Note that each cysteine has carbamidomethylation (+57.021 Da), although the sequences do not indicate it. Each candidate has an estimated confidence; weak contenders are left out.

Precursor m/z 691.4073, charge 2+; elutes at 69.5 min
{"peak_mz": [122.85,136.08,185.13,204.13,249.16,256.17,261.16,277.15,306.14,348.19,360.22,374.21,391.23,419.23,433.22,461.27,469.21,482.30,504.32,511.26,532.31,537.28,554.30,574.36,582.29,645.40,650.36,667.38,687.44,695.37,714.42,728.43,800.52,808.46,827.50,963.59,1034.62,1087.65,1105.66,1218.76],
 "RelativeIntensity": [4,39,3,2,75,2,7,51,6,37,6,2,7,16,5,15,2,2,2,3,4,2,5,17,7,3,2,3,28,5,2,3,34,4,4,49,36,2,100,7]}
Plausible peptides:
- YLAAYLLLTVGGK | 99%
Mass error: -1.2 ppm
Bonds covered: 10 of 12
Observed mass: 1380.800 Da
Stretches of unproven order: Y1-L2, G12-K13
Labelled peaks: 1105.66: y11, 249.16: a2, 277.15: b2, 963.59: y9, 136.08: Imm-Y, 348.19: b3, 1034.62: y10, 800.52: y8, 687.44: y7, 574.36: y6, 419.23: b4, 461.27: y5, 261.16: y3, 582.29: b5, 391.23: a4, 306.14: internal AAY, 360.22: y4, 554.30: a5, 695.37: b6, 808.46: b7, 667.38: a6, 185.13: internal LA, 204.13: y2, 1087.65: y11-H2O, 256.17: internal LAA, 482.30: y9 2+

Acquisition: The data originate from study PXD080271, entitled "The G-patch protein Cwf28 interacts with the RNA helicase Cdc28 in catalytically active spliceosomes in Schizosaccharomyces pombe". Sample: Schizosaccharomyces pombe. The protease used was trypsin. Peptides were fragmented with HCD and the spectra were recorded on LTQ Orbitrap Elite.